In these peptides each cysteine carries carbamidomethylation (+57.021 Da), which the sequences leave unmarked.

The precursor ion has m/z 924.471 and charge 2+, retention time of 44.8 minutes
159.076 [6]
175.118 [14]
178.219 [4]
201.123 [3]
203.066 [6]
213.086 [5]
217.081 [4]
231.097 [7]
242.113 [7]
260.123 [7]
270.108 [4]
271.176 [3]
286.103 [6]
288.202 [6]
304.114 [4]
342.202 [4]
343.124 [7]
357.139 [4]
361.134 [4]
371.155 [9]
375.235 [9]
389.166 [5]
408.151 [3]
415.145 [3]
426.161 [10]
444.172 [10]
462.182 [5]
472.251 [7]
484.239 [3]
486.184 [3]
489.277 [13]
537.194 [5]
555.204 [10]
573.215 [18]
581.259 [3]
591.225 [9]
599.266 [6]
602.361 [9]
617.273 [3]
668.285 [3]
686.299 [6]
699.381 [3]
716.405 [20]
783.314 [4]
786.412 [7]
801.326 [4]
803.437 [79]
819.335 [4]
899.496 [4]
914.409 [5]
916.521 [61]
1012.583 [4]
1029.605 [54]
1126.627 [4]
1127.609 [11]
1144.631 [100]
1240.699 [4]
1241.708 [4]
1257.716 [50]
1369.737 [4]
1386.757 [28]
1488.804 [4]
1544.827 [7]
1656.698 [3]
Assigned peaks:
  159.076 internal TG
  175.118 y1
  201.123 internal LS
  203.066 b2
  213.086 internal TE-H2O
  217.081 internal DT
  231.097 internal TE
  242.113 internal TGT-H2O
  260.123 internal TGT
  271.176 y2-NH3
  286.103 b3-H2O
  288.202 y2
  304.114 b3
  342.202 internal IDL
  343.124 b4-H2O
  361.134 b4
  375.235 y3
  389.166 internal TGTE
  444.172 b5-H2O
  462.182 b5
  472.251 y4-NH3
  489.277 y4
  573.215 b6-H2O
  591.225 b6
  602.361 y5
  686.299 b7-H2O
  699.381 y6-NH3
  716.405 y6
  786.412 y7-NH3
  801.326 b8-H2O
  803.437 y7
  819.335 b8
  899.496 y8-NH3
  914.409 b9-H2O
  916.521 y8
  1012.583 y9-NH3
  1029.605 y9
  1126.627 y10-H2O
  1127.609 y10-NH3
  1144.631 y10
  1240.699 y11-NH3
  1241.708 y11-NH3 isotope
  1257.716 y11
  1369.737 y12-NH3
  1386.757 y12
  1544.827 y14
Peptide candidates:
* SDTGTEIDLLSNLNSLR	0.99
Elemental formula: C76H130N22O31
Explained intensity: 88%
Backbone bonds with an ion: 15 of 16
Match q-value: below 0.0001
Protein: YD repeat protein (Fjoh_2667, A5FDH9)
Species: Flavobacterium johnsoniae
Precursor neutral mass: 1846.927 Da
Stretches of unproven order: S1-D2

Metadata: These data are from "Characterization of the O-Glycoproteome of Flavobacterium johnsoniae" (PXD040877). Origin (species): Flavobacterium johnsoniae UW101. Sample details: strain: UW101; extract: SDS-PAGE gel bands, trypsin digest. Proteins were proteolysed with trypsin. The spectra were recorded on Orbitrap Fusion Lumos.